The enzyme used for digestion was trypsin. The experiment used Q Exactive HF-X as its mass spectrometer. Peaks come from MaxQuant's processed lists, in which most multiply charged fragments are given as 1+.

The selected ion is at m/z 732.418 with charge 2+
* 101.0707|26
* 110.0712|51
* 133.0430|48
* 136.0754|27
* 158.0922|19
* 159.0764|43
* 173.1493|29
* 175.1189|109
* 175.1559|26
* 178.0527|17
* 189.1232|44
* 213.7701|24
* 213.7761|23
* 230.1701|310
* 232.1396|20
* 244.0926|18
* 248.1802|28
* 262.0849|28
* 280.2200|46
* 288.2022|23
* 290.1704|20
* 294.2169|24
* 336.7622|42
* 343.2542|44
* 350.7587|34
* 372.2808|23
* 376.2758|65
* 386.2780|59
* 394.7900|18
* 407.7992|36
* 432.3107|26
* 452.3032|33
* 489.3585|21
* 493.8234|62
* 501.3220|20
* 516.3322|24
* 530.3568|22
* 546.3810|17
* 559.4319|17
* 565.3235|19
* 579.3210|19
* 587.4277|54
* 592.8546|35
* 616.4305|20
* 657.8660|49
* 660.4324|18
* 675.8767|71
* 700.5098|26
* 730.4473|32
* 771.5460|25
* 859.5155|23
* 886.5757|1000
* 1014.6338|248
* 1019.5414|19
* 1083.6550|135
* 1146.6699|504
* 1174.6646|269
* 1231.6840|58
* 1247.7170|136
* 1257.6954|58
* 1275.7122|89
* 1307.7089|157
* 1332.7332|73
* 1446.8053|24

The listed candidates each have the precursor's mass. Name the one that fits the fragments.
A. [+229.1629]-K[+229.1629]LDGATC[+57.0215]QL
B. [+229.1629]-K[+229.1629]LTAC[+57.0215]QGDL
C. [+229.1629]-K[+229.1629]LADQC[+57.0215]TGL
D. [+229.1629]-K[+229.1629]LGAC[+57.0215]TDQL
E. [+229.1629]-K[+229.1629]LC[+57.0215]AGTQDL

Option C: [+229.1629]-K[+229.1629]LADQC[+57.0215]TGL. The number of matched b and y ions is 3 for A, 3 for B, 10 for C, 3 for D and 3 for E.

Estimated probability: 99%
Marked peaks: y2+ (189.12), y3+ (290.17), b1+ (587.43), b2+ (700.51), b3+ (771.55), b4+ (886.58), b5+ (1014.63), b6+ (1174.66), b7+ (1275.71), b8+ (1332.73), b6-NH3++ (579.32), b7-H2O+ (1257.70), b8-H2O++ (657.87), a1+ (559.43), a6+ (1146.67), a7+ (1247.72), internal-TG (159.08), internal-DQ (244.09), internal-C[+57.0215]T (262.08), immonium Q (101.07), immonium C(cam) (133.04), cleaved tag (230.17)